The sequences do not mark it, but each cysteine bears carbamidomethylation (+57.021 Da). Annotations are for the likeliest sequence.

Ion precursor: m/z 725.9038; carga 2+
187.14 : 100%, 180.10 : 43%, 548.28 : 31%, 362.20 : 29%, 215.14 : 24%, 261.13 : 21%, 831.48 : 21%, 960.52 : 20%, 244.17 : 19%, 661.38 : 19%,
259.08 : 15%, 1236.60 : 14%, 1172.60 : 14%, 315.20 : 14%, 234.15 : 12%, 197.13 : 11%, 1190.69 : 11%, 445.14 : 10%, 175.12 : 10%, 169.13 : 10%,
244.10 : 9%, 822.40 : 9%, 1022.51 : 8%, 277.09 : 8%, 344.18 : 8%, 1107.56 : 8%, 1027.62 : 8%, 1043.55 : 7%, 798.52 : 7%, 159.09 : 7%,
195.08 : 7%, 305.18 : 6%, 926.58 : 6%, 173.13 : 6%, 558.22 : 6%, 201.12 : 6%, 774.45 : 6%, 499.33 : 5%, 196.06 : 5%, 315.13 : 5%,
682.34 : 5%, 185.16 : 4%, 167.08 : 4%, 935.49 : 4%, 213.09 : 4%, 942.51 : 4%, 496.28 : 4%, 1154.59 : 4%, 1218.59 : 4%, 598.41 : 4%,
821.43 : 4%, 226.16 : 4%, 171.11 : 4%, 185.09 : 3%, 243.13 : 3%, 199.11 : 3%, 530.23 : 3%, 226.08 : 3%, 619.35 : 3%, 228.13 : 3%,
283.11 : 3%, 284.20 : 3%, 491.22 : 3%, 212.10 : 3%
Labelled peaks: 244.17 y2 +PK; 315.20 y3 +A; 499.33 y5 +AI; 598.41 y6 +V; 798.52 y8 +SL; 926.58 y9 +Q; 1027.62 y10 +T; 1190.69 y11 +Y; 261.13 b2 +LM(ox); 226.16 y2-H2O; 197.13 b2-CH4SO
Proposed peptides: {"LM(ox)YTQSLVAIAPK": 0.90}
Monoisotopic mass: 1449.7901 Da
Matched intensity: 16%
Bond coverage: 8 of 12
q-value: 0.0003
Measured neutral mass: 1449.793 Da
Probably mixed in: TIEM(ox)EGLLWGASK, 2+, precursor 725.87. Ions: 215.14 b2; 234.15 y2; 305.18 y3; 344.18 b3; 362.20 y4; 491.22 b4; 548.28 y5; 774.45 y7; 831.48 y8; 960.52 y9; 1107.56 y10; 1236.60 y11

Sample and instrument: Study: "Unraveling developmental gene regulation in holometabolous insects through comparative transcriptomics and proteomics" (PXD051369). Sample from Bombyx mori. The digest was prepared with trypsin. These are HCD spectra acquired on Orbitrap Exploris 480.